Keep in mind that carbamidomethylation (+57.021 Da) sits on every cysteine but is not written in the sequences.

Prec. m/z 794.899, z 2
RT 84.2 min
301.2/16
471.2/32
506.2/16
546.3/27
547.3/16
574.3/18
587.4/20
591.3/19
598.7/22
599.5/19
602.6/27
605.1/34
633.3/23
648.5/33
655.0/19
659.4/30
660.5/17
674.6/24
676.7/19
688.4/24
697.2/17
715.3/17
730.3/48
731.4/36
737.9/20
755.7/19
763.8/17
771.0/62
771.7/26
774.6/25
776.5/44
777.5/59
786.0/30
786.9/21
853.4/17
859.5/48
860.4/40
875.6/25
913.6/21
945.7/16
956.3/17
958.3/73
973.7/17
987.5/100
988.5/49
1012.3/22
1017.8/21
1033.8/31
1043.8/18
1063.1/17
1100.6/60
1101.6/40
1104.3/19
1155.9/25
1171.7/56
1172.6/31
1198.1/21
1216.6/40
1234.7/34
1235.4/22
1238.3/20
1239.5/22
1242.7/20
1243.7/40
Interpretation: STSAAALQEALENAGR (high, 99%)
Modified residues: none
Formula: C64H109N21O26
Monoisotopic mass: 1587.7853 Da
Share of listed intensity explained: 31%
Source protein: Nuclear pore complex protein Nup155 (NUP155, O75694)
Protein positions: 13-28
Species: Homo sapiens
Termini: one end was not made by the enzyme
Peak annotations: 471.2 b(6)-H2O+ | 546.3 y(5)+ | 574.3 a(7)+ | 659.4 y(6)+ | 660.5 y(6)+ isotope | 730.3 y(7)+ or b(8)+ | 786.0 precursor-H2O++ | 859.5 y(8)+ | 987.5 y(9)+ | 988.5 y(9)+ isotope | 1100.6 y(10)+ | 1101.6 y(10)+ isotope | 1171.7 y(11)+ | 1242.7 y(12)+

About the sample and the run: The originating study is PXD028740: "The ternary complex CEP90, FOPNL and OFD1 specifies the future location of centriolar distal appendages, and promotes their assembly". Taxonomy: Homo sapiens. Sample conditions: strain: HEK293 Flp-In T-REx; material: centrosome-nucleus complexes; extract: streptavidin pull-down (BioID). The proteins had been digested by trypsin. Instrument: Orbitrap Fusion, CID. Fragments were measured at unit resolution, so match them within 0.5 m/z.